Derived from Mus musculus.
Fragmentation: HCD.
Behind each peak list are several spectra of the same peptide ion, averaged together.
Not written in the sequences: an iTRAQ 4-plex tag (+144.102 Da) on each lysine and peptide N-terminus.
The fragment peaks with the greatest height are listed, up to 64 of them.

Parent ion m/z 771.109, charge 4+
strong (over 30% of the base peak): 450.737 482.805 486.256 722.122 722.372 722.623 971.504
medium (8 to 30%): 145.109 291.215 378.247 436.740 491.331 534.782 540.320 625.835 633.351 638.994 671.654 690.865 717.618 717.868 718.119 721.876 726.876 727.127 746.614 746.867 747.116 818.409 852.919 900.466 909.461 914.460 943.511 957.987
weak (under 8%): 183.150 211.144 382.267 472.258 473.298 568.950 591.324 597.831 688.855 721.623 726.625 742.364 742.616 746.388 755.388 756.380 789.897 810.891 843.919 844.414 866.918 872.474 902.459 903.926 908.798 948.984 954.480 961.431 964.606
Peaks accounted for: 291.22: y_1 +K, 378.25: y_2 +S, 491.33: y_3 +L, 382.27: y_4 2+ +K, 964.61: y_6 +SN, 482.81: y_6 2+, 540.32: y_7 2+ +D, 597.83: y_8 2+ +D, 633.35: y_9 2+ +A, 690.87: y_10 2+ +D, 755.39: y_11 2+ +E, 473.30: b_3 +TAR, 900.47: b_7, 450.74: b_7 2+, 971.50: b_8 +A, 486.26: b_8 2+, 534.78: b_9 2+ +P, 591.32: b_10 2+ +L, 746.39: y_11-H2O 2+, 746.87: y_11-NH3 2+, 789.90: y_12-H3PO4 2+, 818.41: y_13-H3PO4 2+, 954.48: b_8-NH3, 625.84: b_11-H3PO4 2+, 872.47: a_7, 943.51: a_8, 746.61: p-H3PO4 4+, 183.15: PL-CO internal, 211.14: PL internal, 145.11: cleaved tag
What it could be:
1. TARPNSEAPLS(ph)GS(ph)EDADDSNKLSK, 99%
Mods: phosphorylation on S11 and phosphorylation on S13
Chemical formula: C112[13C]9H203N34[15N]3O52P2
Monoisotopic mass: 3080.4066 Da
Explained intensity: 46%
Source protein: Eukaryotic translation initiation factor 5B (Eif5b, Q05D44)
Location: 127-150
Stretches of unproven order: T1-R3, P4-E7, S11-S13, S19-N20